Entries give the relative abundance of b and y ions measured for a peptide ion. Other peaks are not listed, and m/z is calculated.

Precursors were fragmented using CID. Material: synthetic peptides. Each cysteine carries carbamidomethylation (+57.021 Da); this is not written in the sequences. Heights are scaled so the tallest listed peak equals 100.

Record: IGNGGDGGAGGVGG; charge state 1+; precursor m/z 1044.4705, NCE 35
912.417 = 100 [b12]
969.438 = 28 [b13]
531.252 = 23 [y8]
874.365 = 23 [y12]
760.322 = 20 [y11]
756.327 = 15 [b10]
931.386 = 15 [y13]
399.199 = 13 [b5]
813.349 = 13 [b11]
699.306 = 12 [b9]
571.247 = 6 [b7]
628.269 = 6 [b8]
703.301 = 6 [y10]
514.226 = 4 [b6]

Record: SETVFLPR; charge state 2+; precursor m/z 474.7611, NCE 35
532.324 = 100 [y4]
732.440 = 63 [y6]
217.082 = 33 [b2]
385.256 = 30 [y3]
417.198 = 29 [b4]
272.172 = 27 [y2]
631.393 = 26 [y5]
318.130 = 17 [b3]
677.350 = 13 [b6]
366.724 = 12 [y6++]
564.266 = 12 [b5]
431.245 = 3 [y7++]
316.200 = 1 [y5++]

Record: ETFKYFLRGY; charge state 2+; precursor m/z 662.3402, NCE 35
818.420 = 100 [y6]
655.356 = 56 [y5]
547.295 = 25 [y8++]
597.819 = 22 [y9++]
946.515 = 16 [y7]
508.288 = 14 [y4]
543.293 = 13 [b8++]
395.204 = 11 [y3]
473.761 = 11 [y7++]
571.803 = 9 [b9++]
1093.583 = 5 [y8]
231.098 = 3 [b2]
378.166 = 3 [b3]
506.261 = 3 [b4]
669.324 = 2 [b5]
816.393 = 2 [b6]
929.477 = 2 [b7]
465.242 = 1 [b7++]

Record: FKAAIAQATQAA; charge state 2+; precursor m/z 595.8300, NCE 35
551.306 = 100 [b11++]
531.329 = 66 [b5]
660.331 = 55 [y7]
730.425 = 42 [b7]
515.788 = 27 [b10++]
801.462 = 27 [b8]
902.509 = 26 [b9]
461.235 = 22 [y5]
602.366 = 17 [b6]
1030.568 = 16 [b10]
390.198 = 15 [y4]
844.452 = 12 [y9]
522.296 = 9 [y11++]
418.245 = 8 [b4]
589.294 = 8 [y6]
289.151 = 7 [y3]
451.758 = 6 [b9++]
773.415 = 6 [y8]
347.208 = 5 [b3]
401.235 = 3 [b8++]
276.171 = 2 [b2]
915.489 = 1 [y10]
1043.584 = 1 [y11]

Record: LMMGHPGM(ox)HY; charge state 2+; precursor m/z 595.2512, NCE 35
504.714 = 100 [b9++]
620.250 = 24 [y5]
473.189 = 22 [y8++]
945.371 = 19 [y8]
570.253 = 18 [b5]
466.175 = 16 [y3]
1008.421 = 11 [b9]
182.081 = 7 [y1]
538.709 = 7 [y9++]
814.330 = 7 [y7]
245.132 = 6 [b2]
379.158 = 4 [y6++]
523.197 = 4 [y4]
871.362 = 4 [b8]
310.628 = 3 [y5++]
319.140 = 3 [y2]
407.669 = 3 [y7++]
667.305 = 3 [b6]
757.309 = 3 [y6]
376.172 = 2 [b3]
362.667 = 1 [b7++]
724.327 = 1 [b7]

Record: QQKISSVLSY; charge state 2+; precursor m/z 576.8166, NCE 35
568.298 = 100 [y5]
269.113 = 14 [y2]
486.280 = 9 [b9++]
382.197 = 5 [y3]
884.520 = 5 [b8]
182.081 = 4 [y1]
481.266 = 4 [y4]
655.330 = 3 [y6]
442.764 = 2 [b8++]
771.436 = 2 [b7]
896.509 = 2 [y8]
971.552 = 1 [b9]

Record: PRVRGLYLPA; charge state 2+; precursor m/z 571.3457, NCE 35
526.822 = 100 [b9++]
478.295 = 84 [b8++]
187.108 = 56 [y2]
421.753 = 42 [b7++]
888.530 = 32 [y8]
522.819 = 22 [y9++]
509.331 = 20 [b4]
955.584 = 19 [b8]
254.161 = 18 [b2]
842.500 = 13 [b7]
340.222 = 8 [b6++]
300.192 = 6 [y3]
463.255 = 4 [y4]
444.769 = 3 [y8++]
789.462 = 3 [y7]
566.352 = 1 [b5]

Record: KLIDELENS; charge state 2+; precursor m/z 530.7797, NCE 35
841.467 = 100 [b7]
478.258 = 54 [b8++]
712.424 = 54 [b6]
355.270 = 50 [b3]
599.340 = 38 [b5]
706.289 = 33 [y6]
220.093 = 29 [y2]
462.219 = 29 [y4]
955.509 = 29 [b8]
470.297 = 25 [b4]
349.135 = 17 [y3]
421.237 = 17 [b7++]
242.186 = 8 [b2]
356.716 = 8 [b6++]
591.262 = 8 [y5]
819.373 = 8 [y7]
932.457 = 8 [y8]

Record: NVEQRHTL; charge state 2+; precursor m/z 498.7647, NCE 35
433.217 = 100 [b7++]
441.743 = 67 [y7++]
783.411 = 56 [y6]
382.694 = 31 [b6++]
654.368 = 31 [y5]
764.380 = 27 [b6]
214.119 = 23 [b2]
392.209 = 20 [y6++]
233.150 = 15 [y2]
627.321 = 11 [b5]
343.161 = 9 [b3]
526.310 = 9 [y4]
471.220 = 6 [b4]
327.688 = 4 [y5++]
370.208 = 4 [y3]

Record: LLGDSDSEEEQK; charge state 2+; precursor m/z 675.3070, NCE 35
1123.439 = 100 [y10]
618.765 = 26 [y11++]
951.390 = 25 [y8]
749.331 = 14 [y6]
864.358 = 13 [y7]
227.175 = 11 [b2]
562.223 = 9 [y10++]
533.257 = 8 [y4]
1066.417 = 8 [y9]
399.224 = 7 [b4]
601.283 = 6 [b6]
1075.443 = 5 [b10]
662.299 = 4 [y5]
946.400 = 4 [b9]
1203.501 = 4 [b11]
275.171 = 3 [y2]
404.214 = 3 [y3]
817.357 = 3 [b8]
284.197 = 2 [b3]
486.256 = 2 [b5]
1236.523 = 2 [y11]
375.169 = 1 [y6++]
476.199 = 1 [y8++]

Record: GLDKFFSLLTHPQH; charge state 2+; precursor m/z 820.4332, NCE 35
1079.563 = 100 [y9]
1259.678 = 100 [b11]
932.495 = 78 [y8]
1226.632 = 66 [y10]
732.379 = 65 [y6]
381.188 = 64 [y3]
677.867 = 53 [y11++]
619.295 = 47 [y5]
708.372 = 42 [b6]
1021.572 = 42 [b9]
561.303 = 38 [b5]
742.898 = 37 [b13++]
1122.619 = 37 [b10]
908.488 = 35 [b8]
845.463 = 29 [y7]
735.380 = 25 [y12++]
1484.790 = 21 [b13]
795.404 = 16 [b7]
518.247 = 14 [y4]
414.235 = 11 [b4]
561.813 = 11 [b10++]
613.819 = 5 [y10++]
630.343 = 3 [b11++]
284.135 = 2 [y2]
286.140 = 2 [b3]
423.235 = 2 [y7++]
791.922 = 2 [y13++]
1356.731 = 2 [b12]
540.285 = 1 [y9++]
1469.754 = 1 [y12]

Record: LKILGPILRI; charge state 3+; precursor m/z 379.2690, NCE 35
401.287 = 100 [y3]
306.216 = 91 [y5++]
514.371 = 40 [y4]
511.858 = 37 [y9++]
311.718 = 32 [b6++]
525.376 = 29 [b5]
334.726 = 24 [y6++]
447.810 = 17 [y8++]
368.260 = 16 [b7++]
468.354 = 11 [b4]
622.429 = 11 [b6]
288.203 = 10 [y2]
502.853 = 9 [b9++]
355.270 = 8 [b3]
668.445 = 8 [y6]
242.186 = 7 [b2]
611.424 = 6 [y5]
424.802 = 4 [b8++]
735.513 = 4 [b7]
201.147 = 3 [y3++]
391.268 = 2 [y7++]
132.102 = 1 [y1]
263.192 = 1 [b5++]

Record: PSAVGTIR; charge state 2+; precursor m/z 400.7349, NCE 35
446.272 = 100 [y4]
616.378 = 97 [y6]
703.410 = 59 [y7]
545.341 = 48 [y5]
355.198 = 41 [b4]
185.092 = 35 [b2]
256.129 = 31 [b3]
389.251 = 13 [y3]
175.119 = 8 [y1]
288.203 = 5 [y2]
513.267 = 3 [b6]
626.351 = 3 [b7]
352.208 = 2 [y7++]
412.219 = 2 [b5]
273.174 = 1 [y5++]
308.692 = 1 [y6++]